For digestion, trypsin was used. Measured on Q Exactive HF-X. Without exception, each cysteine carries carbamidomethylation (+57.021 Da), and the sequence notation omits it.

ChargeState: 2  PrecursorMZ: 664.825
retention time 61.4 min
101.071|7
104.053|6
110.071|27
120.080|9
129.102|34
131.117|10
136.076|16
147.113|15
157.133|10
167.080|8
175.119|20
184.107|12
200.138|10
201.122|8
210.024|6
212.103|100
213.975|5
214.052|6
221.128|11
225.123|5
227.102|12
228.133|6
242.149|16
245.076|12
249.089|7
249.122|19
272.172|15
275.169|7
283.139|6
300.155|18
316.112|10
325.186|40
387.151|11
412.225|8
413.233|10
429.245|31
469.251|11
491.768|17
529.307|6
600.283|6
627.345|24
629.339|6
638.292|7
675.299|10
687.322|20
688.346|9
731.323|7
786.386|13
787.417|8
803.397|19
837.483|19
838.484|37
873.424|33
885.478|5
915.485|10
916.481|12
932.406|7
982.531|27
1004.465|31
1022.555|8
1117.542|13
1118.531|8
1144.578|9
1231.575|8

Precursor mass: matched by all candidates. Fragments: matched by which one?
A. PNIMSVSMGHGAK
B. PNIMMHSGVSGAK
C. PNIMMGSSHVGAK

Candidate A. b and y ions matched: 13 for A, 8 for B and 9 for C.

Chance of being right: 99%
Peak annotations: y1+ = 147.113, y3+ = 275.169, y4+ = 412.225, y5+ = 469.251, y6+ = 600.283, y7+ = 687.322, y8+ = 786.386, y9+ = 873.424, y10+ = 1004.465, y11+ = 1117.542, y12+ = 1231.575, b2+ = 212.103, b3+ = 325.186, y1-H2O+ = 129.102, y2-H2O+ = 200.138, y2-NH3+ = 201.122, a2+ = 184.107, imm. M = 104.053, imm. H = 110.071